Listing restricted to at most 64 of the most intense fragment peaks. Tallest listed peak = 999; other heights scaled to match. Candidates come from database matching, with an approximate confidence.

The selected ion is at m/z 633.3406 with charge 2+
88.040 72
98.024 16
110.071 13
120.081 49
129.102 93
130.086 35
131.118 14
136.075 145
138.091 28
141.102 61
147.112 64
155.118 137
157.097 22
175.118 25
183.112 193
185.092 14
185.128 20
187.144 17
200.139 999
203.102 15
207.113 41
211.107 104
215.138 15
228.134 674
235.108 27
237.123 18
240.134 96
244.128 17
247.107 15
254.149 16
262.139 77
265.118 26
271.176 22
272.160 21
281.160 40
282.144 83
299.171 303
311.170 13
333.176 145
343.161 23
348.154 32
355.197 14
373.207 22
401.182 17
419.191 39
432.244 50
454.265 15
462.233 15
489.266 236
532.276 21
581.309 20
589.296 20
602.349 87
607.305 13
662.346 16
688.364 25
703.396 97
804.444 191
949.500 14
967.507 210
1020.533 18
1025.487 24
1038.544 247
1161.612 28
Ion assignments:
ion	m/z
a2	200.139
b2	228.134
b3	299.171
y10	1038.544
y5	489.266
y9	967.507
y8	804.444
y3	333.176
imm. Y	136.075
b2-NH3	211.107
y7	703.396
y1-H2O	129.102
y6	602.349
b3-NH3	282.144
y2	262.139
imm. D	88.040
y1	147.112
y4	432.244
int. AY-CO	207.113
b3-H2O	281.160
y1-NH3	130.086
int. AY	235.108
int. YT	265.118
int. GVAD	343.161
a3	271.176
int. GV	157.097
int. TTIG	373.207
int. TIG	272.160
int. LA	185.128
int. YT-CO	237.123
y10-H2O	1020.533
y2-H2O	244.128
int. TI-CO	187.144
int. TIG-H2O	254.149
int. YT-H2O	247.107
int. TT	203.102
b4	462.233
int. TI	215.138
int. TT-H2O	185.092
y9-H2O	949.500
Matches: {"NLAYTTIGVADK": "99%"}
PTMs: none
Calculated mass: 1264.6663 Da
Bond coverage: 10 of 11
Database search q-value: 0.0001
Organism: Acetivibrio thermocellus
Stretches of unproven order: N1-L2

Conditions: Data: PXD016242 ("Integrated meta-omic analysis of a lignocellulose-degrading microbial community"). The digesting enzyme was trypsin. The mass spectrometer used was Q Exactive, with HCD as the fragmentation method.